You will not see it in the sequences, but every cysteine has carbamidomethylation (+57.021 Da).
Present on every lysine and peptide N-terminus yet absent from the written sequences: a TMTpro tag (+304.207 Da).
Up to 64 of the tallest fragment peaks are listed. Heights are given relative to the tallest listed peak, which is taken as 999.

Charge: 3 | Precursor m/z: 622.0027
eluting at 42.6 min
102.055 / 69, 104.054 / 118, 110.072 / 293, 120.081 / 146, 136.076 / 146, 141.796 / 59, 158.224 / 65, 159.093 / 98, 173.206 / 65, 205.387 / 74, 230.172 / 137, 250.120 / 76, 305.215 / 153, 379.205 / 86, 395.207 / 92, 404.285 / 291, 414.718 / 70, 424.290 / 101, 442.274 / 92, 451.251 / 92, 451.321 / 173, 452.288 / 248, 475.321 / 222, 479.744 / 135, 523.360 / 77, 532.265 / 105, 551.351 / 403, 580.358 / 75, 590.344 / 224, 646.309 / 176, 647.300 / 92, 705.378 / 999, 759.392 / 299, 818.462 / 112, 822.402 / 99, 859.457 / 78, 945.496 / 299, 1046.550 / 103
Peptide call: VADDLTSVINHGYR (0.99)
Modified residues: only the fixed ones; Molecular formula: C75[13C]7H131N21[15N]2O26; Mass error: +2.8 ppm; Bond coverage: 10 of 13; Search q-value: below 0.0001; Species: Mus musculus; Neutral mass: 1862.986 Da
Peaks accounted for: Imm-H 110.072; Imm-Y 136.076; whole tag 305.215; y3 395.207; b1 404.285; b2 475.321; y4 532.265; b3 590.344; y5 646.309; b4 705.378; y6 759.392; b5 818.462; y8 945.496; y9 1046.550

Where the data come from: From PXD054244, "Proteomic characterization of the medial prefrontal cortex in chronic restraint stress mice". Sample from Mus musculus. Recorded for this sample: material: medial prefrontal cortex. Proteins were proteolysed with trypsin. Tandem mass spectra were obtained on Orbitrap Fusion Lumos.